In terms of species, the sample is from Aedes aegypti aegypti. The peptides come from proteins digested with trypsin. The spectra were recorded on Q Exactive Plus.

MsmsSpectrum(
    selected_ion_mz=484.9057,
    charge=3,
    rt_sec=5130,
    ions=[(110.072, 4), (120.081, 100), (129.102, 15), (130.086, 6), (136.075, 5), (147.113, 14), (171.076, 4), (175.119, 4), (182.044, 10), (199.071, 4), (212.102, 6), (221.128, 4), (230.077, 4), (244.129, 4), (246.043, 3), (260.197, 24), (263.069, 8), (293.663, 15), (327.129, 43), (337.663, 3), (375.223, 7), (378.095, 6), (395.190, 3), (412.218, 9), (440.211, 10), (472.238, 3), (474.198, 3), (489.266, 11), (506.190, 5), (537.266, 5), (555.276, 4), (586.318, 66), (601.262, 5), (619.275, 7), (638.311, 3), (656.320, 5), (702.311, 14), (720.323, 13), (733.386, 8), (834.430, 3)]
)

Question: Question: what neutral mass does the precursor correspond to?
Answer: Applying (m/z − 1.00728) × 3 yields 1451.695 Da.

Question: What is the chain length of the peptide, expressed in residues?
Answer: It contains 12 residues.

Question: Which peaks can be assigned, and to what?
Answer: [(147.113, "y1"), (260.197, "y2"), (375.223, "y3"), (489.266, "y4"), (586.318, "y5"), (293.663, "y5²⁺"), (733.386, "y6"), (834.430, "y7"), (263.069, "b2"), (378.095, "b3"), (506.190, "b4"), (619.275, "b5"), (720.323, "b6"), (129.102, "y1-H2O"), (130.086, "y1-NH3"), (472.238, "y4-NH3"), (199.071, "b2-CH4SO"), (555.276, "b5-CH4SO"), (601.262, "b5-H2O"), (656.320, "b6-CH4SO"), (702.311, "b6-H2O"), (212.102, "internal PN"), (230.077, "internal ND"), (244.129, "internal DK"), (327.129, "internal PND"), (440.211, "internal PNDL"), (474.198, "internal FPND"), (120.081, "imm(F)")]

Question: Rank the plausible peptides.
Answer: DM(+15.99)DKLTFPNDLK 99%

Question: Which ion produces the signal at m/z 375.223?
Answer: m/z: 375.223 | Ion: y3 | Description: the last 3 residues (DLK), charge 1+

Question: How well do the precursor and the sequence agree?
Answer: Using the theoretical m/z of 484.9062, one obtains an error of -0.9 ppm.

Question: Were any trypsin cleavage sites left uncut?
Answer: Yes, 1: after K4.

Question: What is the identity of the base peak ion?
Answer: m/z 120.081 = imm(F); the immonium ion of phenylalanine.